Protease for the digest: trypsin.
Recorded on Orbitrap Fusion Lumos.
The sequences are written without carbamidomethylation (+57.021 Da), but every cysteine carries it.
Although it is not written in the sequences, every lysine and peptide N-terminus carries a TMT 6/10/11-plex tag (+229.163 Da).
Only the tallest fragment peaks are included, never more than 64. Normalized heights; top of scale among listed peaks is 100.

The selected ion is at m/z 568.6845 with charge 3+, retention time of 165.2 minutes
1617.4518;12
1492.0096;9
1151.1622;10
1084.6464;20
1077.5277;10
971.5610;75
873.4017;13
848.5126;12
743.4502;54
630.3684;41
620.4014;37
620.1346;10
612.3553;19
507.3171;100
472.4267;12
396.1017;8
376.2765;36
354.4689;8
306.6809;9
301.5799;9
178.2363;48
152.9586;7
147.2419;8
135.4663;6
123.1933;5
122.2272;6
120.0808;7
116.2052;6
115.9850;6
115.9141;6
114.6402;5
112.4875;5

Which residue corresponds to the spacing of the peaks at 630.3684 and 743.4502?
The difference is 113.0818, which corresponds to leucine or isoleucine (L/I), residue mass 113.0841.

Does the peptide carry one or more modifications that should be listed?
No reportable modification.

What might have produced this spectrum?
{"AVETLLDLIMK": "99%"}

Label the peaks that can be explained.
376.2765	y1
507.3171	y2
620.4014	y3
848.5126	y5
630.3684	b4
743.4502	b5
971.5610	b7
1084.6464	b8
612.3553	b4-H2O

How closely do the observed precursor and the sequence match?
Theoretical m/z = 568.6842, thus error = +0.5 ppm.

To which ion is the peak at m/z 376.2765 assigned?
The annotation at m/z 376.2765 is y1, which stands for the last residue (K), charge 1+.

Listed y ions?
y1, y2, y3 and y5.

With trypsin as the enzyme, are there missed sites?
None.